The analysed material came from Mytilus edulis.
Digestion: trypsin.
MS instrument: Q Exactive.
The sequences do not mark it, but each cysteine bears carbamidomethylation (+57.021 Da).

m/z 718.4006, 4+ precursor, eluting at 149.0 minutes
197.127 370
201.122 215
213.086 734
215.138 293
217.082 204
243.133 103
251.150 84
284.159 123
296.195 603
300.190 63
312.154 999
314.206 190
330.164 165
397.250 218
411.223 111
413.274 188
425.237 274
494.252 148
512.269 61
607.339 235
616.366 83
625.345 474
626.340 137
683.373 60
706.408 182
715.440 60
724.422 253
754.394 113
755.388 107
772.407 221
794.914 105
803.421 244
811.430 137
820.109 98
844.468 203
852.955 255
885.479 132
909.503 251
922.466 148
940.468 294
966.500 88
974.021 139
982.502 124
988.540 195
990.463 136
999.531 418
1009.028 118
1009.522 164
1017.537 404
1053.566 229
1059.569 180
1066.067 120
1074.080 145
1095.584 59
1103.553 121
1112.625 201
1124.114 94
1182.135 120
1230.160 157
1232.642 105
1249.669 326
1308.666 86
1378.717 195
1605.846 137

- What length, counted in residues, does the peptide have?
  Number of residues: 25.

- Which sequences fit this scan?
  ITVVPDVISELVNLEHLNLFNNHIK [99%]

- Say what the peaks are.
  197.127 -> b2-18; 201.122 -> int TV; 213.086 -> int PD; 215.138 -> b2; 217.082 -> int SE; 243.133 -> int EL; 251.150 -> int HL; 296.195 -> b3-18; 300.190 -> int TVV; 312.154 -> int VPD; 314.206 -> b3; 330.164 -> int ISE; 397.250 -> y3; 411.223 -> int VVPD; 413.274 -> b4; 425.237 -> int PDVI; 512.269 -> int PDVIS; 607.339 -> b6-18; 625.345 -> b6; 706.408 -> b7-18; 724.422 -> b7; 755.388 -> y6-17; 772.407 -> y6; 794.914 -> y13-17^2; 803.421 -> y13^2; 820.109 -> y21^3; 852.955 -> y14^2; 885.479 -> y7; 909.503 -> y15^2; 974.021 -> y16^2; 982.502 -> y8-17; 999.531 -> y8; 1009.028 -> y17-17^2; 1009.522 -> y17-17^2 iso1; 1017.537 -> y17^2; 1053.566 -> b10; 1074.080 -> y18^2; 1095.584 -> y9-17; 1112.625 -> y9; 1232.642 -> y10-17; 1249.669 -> y10; 1378.717 -> y11; 1605.846 -> y13

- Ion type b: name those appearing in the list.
  b2, b3, b4, b6, b7 and b10.

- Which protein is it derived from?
  Ras suppressor protein 1 (MEDL_47240, A0A8S3TLR4), residues 51 to 75.

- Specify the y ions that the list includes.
  y3, y6, y7, y8, y9, y10, y11, y13, y14, y15, y16, y17, y18 and y21.